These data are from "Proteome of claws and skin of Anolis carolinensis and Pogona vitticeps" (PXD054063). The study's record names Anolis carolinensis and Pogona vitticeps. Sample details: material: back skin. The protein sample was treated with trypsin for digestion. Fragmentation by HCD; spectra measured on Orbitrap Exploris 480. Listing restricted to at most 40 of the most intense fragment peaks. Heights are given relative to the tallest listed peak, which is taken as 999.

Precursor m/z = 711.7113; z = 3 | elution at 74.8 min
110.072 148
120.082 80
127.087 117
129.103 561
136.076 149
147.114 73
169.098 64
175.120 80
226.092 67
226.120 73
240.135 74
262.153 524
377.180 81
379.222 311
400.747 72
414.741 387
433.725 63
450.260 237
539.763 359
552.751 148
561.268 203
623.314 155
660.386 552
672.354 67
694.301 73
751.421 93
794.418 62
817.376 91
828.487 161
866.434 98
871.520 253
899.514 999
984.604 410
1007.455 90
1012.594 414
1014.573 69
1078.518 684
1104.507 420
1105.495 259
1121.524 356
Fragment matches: no ion series assigned
Leading candidate: no confident match
Observed mass: 2132.112 Da